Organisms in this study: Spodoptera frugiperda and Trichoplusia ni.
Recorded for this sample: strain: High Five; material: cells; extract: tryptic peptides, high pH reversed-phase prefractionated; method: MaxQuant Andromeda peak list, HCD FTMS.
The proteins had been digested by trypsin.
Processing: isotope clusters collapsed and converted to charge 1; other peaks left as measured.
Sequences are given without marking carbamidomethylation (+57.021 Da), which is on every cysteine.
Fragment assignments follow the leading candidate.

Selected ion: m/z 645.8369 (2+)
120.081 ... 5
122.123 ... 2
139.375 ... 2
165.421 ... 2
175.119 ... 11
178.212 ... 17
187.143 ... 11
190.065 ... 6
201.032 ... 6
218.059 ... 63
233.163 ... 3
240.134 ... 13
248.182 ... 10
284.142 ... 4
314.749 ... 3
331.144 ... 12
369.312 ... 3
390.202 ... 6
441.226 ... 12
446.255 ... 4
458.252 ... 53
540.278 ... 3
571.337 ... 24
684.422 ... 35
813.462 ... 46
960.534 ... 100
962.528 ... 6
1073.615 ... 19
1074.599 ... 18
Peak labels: 175.119 y1 +R, 458.252 y3 +PW, 571.337 y4 +I, 684.422 y5 +I, 813.462 y6 +E, 960.534 y7 +F, 1073.615 y8 +I, 218.059 b2 +GC, 331.144 b3 +I, 441.226 y3-NH3, 190.065 a2, 284.142 int PW, 390.202 int IFE, 120.081 immonium F
Assignment: GCIFEIIPWR, secure
Mods: only the fixed ones
Elemental formula: C61H91N15O14S
Theoretical neutral mass: 1289.6591 Da
Precursor error: +0.1 ppm
Matched intensity: 79%
Protein: Acetyl-CoA carboxylase isoform X1 (LOC113498903, A0A7E5W2N9)
Order taken from the database: G1-C2, P8-W9